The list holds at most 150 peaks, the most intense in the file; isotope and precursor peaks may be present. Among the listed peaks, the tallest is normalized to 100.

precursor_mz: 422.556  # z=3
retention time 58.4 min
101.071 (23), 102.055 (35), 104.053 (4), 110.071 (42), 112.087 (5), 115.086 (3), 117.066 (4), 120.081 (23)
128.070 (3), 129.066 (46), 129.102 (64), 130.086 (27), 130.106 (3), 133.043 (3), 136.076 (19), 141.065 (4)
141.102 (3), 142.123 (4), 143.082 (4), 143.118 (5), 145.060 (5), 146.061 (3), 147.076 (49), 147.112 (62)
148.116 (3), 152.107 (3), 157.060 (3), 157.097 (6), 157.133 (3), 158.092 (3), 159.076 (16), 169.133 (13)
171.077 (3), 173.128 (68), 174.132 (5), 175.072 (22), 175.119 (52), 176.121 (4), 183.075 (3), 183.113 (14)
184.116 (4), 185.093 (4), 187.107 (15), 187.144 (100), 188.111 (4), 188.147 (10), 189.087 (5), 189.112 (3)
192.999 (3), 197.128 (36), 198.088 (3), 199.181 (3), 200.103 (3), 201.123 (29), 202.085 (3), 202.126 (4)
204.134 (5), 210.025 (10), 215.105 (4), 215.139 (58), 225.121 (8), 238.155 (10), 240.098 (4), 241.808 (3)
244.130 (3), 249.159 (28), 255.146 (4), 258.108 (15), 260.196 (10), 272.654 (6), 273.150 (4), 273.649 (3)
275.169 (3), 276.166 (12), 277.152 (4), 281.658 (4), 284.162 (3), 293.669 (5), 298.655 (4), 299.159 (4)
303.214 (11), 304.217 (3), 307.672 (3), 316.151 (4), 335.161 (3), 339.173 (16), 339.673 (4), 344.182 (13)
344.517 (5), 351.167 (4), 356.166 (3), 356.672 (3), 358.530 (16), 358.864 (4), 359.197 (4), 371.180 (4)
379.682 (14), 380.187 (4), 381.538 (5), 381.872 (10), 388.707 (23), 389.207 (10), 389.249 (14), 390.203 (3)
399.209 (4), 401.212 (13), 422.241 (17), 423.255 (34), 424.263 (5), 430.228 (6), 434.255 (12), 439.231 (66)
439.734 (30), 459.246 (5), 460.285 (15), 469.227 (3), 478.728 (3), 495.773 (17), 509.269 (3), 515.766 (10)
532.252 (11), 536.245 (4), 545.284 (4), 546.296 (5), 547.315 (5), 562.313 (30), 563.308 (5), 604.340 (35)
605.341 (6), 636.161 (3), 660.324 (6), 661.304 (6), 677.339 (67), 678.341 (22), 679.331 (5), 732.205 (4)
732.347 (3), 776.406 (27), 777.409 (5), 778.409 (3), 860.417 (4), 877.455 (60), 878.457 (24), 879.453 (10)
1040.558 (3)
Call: SSTITVDQMKR
Reliability: 99%
Elemental formula: C51H92N16O19S
Monoisotopic mass: 1264.6445 Da
Protein match: Programmed cell death protein 4 (PDCD4, Q53EL6)
Protein positions: 393-403
Measured neutral mass: 1264.646 Da
Stretches of unproven order: none
Ions assigned: imm. Q 101.071 | imm. M 104.053 | imm. R-NH3 112.087 | a2 147.076 | b2-H2O 157.060 | y1-NH3 158.092 | b2 175.072 | y1 175.119 | y1 M+1 176.121 | b3-H2O 258.108 | y4-NH3^2 273.150 | y4^2 281.658 | y2 303.214 | y2 M+1 304.217 | internal TVD 316.151 | y5^2 339.173 | y5^2 M+1 339.673 | y6^2 388.707 | y6^2 M+1 389.207 | y7-H2O^2 430.228 | y3 434.255 | y7^2 439.231 | y7^2 M+1 439.734 | y8^2 495.773 | y4-NH3 545.284 | y9^2 546.296 | y4 562.313 | y5 677.339 | y5 M+1 678.341 | y6 776.406 | y6 M+1 777.409 | y6 M+2 778.409 | y7 877.455 | y7 M+1 878.457

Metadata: In terms of species, the sample is from Homo sapiens. Sample details: strain: primary erythroid progenitor (CFU-E) cells; material: whole cell lysate; clinical group: healthy donor; treatment: unstimulated, growth factor deprived; method: label-free LC-MS/MS, Q Exactive. Proteins were subjected to digestion with trypsin. Fragmentation was done with HCD.